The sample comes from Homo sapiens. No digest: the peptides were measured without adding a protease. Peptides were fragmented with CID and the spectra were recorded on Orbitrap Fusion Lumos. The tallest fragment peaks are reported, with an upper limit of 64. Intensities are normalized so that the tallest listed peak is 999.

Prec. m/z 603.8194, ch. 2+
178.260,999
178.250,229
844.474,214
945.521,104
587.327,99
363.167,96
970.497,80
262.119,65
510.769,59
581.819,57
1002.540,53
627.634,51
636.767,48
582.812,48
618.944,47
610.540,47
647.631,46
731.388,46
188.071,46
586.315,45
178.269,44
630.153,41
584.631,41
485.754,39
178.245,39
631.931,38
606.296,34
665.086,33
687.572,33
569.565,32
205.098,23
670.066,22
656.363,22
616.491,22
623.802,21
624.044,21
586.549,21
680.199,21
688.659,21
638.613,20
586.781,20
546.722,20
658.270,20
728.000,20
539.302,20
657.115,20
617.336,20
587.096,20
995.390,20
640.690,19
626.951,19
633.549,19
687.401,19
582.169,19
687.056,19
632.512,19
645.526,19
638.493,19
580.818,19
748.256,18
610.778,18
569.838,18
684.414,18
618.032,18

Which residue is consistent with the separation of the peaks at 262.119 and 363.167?
Here the gap is 101.048, a match for threonine (T) with its residue mass of 101.048.

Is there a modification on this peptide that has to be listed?
Yes. Present: oxidation on M3.

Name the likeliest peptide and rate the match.
SVM[+15.9949]QRLLTGW
Assignment confidence: high, 99%
Also possible: n/a

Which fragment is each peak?
y1 +W at 205.098, y2 +G at 262.119, y3 +T at 363.167, y8^2 at 510.769, b6 at 731.388, b7 +L at 844.474, b8 +T at 945.521, b9 +G at 1002.540